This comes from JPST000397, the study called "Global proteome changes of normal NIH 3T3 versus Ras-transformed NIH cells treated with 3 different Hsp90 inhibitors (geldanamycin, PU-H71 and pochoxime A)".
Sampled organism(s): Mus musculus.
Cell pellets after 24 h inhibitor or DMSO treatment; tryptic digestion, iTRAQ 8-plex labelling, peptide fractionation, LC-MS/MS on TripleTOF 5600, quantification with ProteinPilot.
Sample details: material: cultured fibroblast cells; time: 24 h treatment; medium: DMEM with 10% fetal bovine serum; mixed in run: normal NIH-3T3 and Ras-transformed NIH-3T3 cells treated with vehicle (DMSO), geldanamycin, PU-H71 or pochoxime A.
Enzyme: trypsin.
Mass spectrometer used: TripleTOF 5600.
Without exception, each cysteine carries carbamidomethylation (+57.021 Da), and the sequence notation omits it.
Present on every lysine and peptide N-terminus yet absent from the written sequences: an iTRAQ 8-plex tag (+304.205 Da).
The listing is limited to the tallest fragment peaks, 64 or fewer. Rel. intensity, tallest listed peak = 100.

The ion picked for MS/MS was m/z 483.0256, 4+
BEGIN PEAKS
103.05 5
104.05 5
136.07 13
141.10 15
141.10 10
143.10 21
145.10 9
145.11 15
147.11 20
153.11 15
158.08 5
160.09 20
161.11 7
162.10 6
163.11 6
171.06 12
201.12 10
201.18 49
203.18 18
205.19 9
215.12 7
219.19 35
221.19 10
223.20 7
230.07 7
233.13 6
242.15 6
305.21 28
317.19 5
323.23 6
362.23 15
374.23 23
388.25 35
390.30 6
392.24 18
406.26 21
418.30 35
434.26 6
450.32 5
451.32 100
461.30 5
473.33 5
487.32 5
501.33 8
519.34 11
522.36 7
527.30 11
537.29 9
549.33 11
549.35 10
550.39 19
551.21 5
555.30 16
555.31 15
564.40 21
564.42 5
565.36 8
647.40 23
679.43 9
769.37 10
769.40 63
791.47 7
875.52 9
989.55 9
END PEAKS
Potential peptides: {"TLQLDNNFEVK": "very high, 99%"}
Mods: only the fixed ones; Chemical formula: C72[13C]14H141N21[15N]2O26; Monoisotopic mass: 1928.0829 Da; Share of listed intensity explained: 25%; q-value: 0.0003; Protein match: Pre-mRNA-processing factor 19 (Prpf19, Q99KP6); Position in protein: 429-439; Organism: Mus musculus
Fragment annotation: 451.32 is y1, 305.21 is cleaved tag, 647.40 is b3, 406.26 is b1, 550.39 is y2, 519.34 is b2, 875.52 is b5, 679.43 is y3, 989.55 is b6, 501.33 is b2-18